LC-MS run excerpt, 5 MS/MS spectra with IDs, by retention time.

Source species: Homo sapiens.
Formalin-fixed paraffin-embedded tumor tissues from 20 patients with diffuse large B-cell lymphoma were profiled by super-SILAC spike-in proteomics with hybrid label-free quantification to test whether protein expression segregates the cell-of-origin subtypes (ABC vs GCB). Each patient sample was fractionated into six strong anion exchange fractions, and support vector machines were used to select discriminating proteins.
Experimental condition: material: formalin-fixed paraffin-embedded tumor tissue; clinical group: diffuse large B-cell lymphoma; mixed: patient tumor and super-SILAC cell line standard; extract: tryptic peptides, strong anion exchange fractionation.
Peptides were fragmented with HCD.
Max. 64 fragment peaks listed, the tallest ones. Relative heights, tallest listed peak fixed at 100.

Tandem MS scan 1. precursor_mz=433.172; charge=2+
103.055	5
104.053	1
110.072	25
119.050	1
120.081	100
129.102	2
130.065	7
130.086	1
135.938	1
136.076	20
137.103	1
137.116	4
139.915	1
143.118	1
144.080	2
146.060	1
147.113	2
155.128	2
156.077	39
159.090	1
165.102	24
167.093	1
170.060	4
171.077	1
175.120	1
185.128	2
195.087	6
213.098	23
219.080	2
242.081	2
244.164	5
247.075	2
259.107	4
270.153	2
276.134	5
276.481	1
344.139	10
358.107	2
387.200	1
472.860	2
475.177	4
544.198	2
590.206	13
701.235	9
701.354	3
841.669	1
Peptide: FQDMMGH (confidence 0.99)
Mods: none | Protein match: X-ray repair cross-complementing protein 6 (XRCC6, P12956)
Fragment annotation: immonium F (120.081), y1 (156.077), immonium H (110.072), y2 (213.098), y5 (590.206), y3 (344.139), y6-NH3 (701.235), y2-H2O (195.087), b2 (276.134), b2-NH3 (259.107), y4 (475.177), internal-DM (247.075), internal-DM-CO (219.080), immonium M (104.053)

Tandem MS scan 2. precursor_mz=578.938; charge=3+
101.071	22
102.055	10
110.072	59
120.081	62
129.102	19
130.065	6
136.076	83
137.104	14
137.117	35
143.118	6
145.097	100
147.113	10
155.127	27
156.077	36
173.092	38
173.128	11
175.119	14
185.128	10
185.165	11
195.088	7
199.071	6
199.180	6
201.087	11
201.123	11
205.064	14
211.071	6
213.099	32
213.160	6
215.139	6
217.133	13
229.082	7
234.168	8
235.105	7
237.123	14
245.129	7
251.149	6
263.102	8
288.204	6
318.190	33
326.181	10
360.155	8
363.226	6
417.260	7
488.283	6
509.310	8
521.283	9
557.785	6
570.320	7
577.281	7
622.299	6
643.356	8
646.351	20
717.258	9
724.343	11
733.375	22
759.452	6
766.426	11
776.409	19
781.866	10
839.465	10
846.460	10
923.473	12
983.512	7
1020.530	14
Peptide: TADGFEMHIGVNHLGH (confidence 0.99)
Mods: none | Protein match: Retinol dehydrogenase 11 (RDH11, Q8TC12)
Fragment annotation: a2 (145.097), immonium F (120.081), immonium H (110.072), b2 (173.092), y1 (156.077), y2 (213.099), y7 (733.375), y13²⁺ (724.343), immonium E (102.055), y14²⁺ (781.866), y3 (326.181), y8 (846.460), y2-H2O (195.088), y9 (983.512), y5 (577.281), internal-HI (251.149), y11²⁺ (622.299), y10²⁺ (557.785)

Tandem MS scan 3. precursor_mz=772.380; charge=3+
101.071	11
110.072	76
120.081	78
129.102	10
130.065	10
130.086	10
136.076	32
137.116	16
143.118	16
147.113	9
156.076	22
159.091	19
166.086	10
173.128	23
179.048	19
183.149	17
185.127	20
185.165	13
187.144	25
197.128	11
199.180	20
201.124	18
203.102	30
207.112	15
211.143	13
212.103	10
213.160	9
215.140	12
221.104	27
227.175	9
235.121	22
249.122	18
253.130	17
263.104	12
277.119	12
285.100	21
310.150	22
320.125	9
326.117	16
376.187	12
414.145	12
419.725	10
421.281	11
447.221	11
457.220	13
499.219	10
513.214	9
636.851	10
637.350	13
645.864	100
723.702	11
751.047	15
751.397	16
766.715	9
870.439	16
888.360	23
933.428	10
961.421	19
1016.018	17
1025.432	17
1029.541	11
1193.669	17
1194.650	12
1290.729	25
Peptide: M[Oxidation]HEQQFAHPPLLVLNSFGPH (confidence 0.90)
Mods: oxidation on M1 | Protein match: Suppressor of SWI4 1 homolog (PPAN, Q9NQ55)
Fragment annotation: y12²⁺ (645.864), immonium F (120.081), immonium H (110.072), b2-CH4SO (221.104), y12 (1290.729), b7 (888.360), y1 (156.076), y3 (310.150), b2 (285.100), internal-LL-CO (199.180), b8-CH4SO (961.421), b8 (1025.432), internal-PL-CO (183.149), y18²⁺ (1016.018), y11 (1193.669), y2 (253.130), y8 (870.439), precursor-CH4SO³⁺ (751.047), internal-LV-CO (185.165), y4 (457.220), y12-NH3²⁺ (637.350), internal-PL (211.143), b3 (414.145), immonium Q (101.071), internal-PPLL (421.281), y12-H2O²⁺ (636.851), b8²⁺ (513.214), internal-LL (227.175), internal-LV (213.160), precursor-NH3³⁺ (766.715)

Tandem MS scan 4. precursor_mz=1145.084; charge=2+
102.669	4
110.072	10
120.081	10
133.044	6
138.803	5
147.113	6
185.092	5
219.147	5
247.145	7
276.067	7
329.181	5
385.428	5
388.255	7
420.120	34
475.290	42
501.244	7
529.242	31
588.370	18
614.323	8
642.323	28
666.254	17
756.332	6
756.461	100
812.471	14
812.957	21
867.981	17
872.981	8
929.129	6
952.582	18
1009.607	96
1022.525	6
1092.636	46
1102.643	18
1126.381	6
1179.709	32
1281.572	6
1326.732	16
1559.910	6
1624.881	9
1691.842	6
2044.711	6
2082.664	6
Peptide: FVSGC[Carbamidomethyl]DPSIM[Oxidation]GIGPVPAISGALK (confidence 0.99)
Mods: carbamidomethylation on C5 and oxidation on M10 | Protein match: 3-ketoacyl-CoA thiolase, mitochondrial (ACAA2, P42765)
Fragment annotation: y8 (756.461), y11 (1009.607), y5 (475.290), internal-SGC[Carbamidomethyl]D (420.120), y13 (1179.709), y6 (588.370), y10 (952.582), b6 (666.254), y14 (1326.732), y17²⁺ (812.471), immonium F (120.081), y4 (388.255), internal-C[Carbamidomethyl]D (276.067), b2 (247.145), immonium C(cam) (133.044), y17-CH4SO (1559.910), y1 (147.113), internal-PS (185.092), internal-AISG (329.181), a2 (219.147)

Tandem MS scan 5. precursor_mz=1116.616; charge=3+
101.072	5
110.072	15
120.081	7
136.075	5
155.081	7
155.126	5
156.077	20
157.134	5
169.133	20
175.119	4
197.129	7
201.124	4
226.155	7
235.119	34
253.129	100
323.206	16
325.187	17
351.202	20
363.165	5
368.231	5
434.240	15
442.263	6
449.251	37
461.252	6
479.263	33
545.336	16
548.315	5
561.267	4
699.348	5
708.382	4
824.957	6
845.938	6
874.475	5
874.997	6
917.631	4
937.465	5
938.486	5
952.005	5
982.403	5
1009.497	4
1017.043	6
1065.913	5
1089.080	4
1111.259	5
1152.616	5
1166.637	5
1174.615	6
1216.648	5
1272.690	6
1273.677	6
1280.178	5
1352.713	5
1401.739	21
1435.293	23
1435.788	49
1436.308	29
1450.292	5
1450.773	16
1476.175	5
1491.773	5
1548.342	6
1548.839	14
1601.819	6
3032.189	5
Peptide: PGPVQPLTVQGLQPVHVAQEVQQLQQVPVPH (confidence 0.90)
Mods: none | Protein match: MHC class II regulatory factor RFX1 (RFX1, P22670)
Fragment annotation: y2 (253.129), y26²⁺ iso1 (1435.788), y4 (449.251), y2-H2O (235.119), b5 (479.263), y26²⁺ (1435.293), y12 (1401.739), b4 (351.202), y1 (156.077), internal-PV-CO (169.133), internal-PVQ (325.187), a4 (323.206), immonium H (110.072), y28²⁺ (1548.839), b2 (155.081), internal-PV (197.129), y11 (1272.690), y18²⁺ (1017.043), internal-LTVQ (442.263), b16²⁺ (824.957), b29²⁺ (1548.342), b5-H2O (461.252), immonium Q (101.072), b27²⁺ (1450.292), y5 (548.315), internal-TV (201.124)